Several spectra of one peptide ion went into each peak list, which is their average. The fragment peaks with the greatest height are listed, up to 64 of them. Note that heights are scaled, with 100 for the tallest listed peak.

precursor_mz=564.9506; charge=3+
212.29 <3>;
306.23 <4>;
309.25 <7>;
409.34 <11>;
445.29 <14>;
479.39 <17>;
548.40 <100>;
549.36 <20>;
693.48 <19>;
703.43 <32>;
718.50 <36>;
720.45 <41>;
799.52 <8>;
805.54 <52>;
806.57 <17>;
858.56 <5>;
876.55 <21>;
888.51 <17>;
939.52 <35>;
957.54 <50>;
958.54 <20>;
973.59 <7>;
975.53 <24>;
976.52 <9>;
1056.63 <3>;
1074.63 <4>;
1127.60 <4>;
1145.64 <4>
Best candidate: EPVHGEAPASVALMER
Confidence: 90%
Mods: none
Assignments: y4 = 548.40, y7 = 805.54, b10-H2O = 957.54, b7 = 720.45, y6 = 718.50, b10 = 975.53, y8 = 876.55, y4 13C = 549.36, b10-H2O 13C = 958.54, b10-H2O++ = 479.39, y7 13C = 806.57, b9 = 888.51, b8++ = 409.34, b10 13C = 976.52, b8-H2O = 799.52, y9 = 973.59, b3-NH3 = 309.25, y8-H2O = 858.56, b11 = 1074.63, b12 = 1145.64, b12-H2O = 1127.60, b11-H2O = 1056.63

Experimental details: Sample origin: Zea mays. Note that fragmentation was by HCD. Expect fragment mass errors of up to 0.5 m/z.